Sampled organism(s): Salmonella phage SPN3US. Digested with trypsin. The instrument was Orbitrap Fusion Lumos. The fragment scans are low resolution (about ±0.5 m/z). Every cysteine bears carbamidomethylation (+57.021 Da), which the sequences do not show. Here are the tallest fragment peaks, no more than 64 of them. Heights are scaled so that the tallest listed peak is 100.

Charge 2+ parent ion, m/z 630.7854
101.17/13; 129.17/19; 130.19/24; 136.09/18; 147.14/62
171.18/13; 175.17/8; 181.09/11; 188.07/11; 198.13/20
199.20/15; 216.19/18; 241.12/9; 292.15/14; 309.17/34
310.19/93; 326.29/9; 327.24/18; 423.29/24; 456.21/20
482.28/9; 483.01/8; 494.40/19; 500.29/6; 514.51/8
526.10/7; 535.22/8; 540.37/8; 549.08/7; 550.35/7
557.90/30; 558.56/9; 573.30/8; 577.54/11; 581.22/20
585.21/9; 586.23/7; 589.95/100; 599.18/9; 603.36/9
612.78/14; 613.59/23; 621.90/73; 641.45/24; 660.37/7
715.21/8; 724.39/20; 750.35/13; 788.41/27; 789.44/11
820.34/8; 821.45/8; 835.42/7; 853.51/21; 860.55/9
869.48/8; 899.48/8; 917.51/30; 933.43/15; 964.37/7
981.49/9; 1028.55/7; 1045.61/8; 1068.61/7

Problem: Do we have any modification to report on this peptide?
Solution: Yes, record oxidation on M5 and oxidation on M6.

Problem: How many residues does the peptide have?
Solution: Peptide length = 10 residues.

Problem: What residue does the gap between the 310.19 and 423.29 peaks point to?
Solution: Peak-to-peak difference 113.10; matches leucine or isoleucine (L/I), residue mass 113.08.

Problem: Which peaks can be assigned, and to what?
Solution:
y1: 147.14
y2: 310.19
y3: 423.29
y4: 494.40
y5: 641.45
y6: 788.41
y7: 917.51
y8: 1045.61
b2: 216.19
y1-H2O: 129.17
y1-NH3: 130.19
y2-H2O: 292.15
y7-H2O: 899.48
y8-NH3: 1028.55
y8-H2O++: 514.51
y9-H2O++: 557.90
b2-H2O: 198.13
b3-H2O: 326.29
b3-NH3: 327.24
b4-NH3: 456.21
b6-NH3: 750.35
b7-H2O: 820.34
b8-H2O: 933.43
a1: 101.17
a2: 188.07
precursor-H2O++: 621.90
Y immonium: 136.09
y6 isotope: 789.44

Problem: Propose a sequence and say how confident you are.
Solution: QSQEM[Oxidation]M[Oxidation]ALYK [99%]

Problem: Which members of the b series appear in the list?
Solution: b2.

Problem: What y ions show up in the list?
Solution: y1, y2, y3, y4, y5, y6, y7 and y8.

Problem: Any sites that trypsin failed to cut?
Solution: No missed cleavages.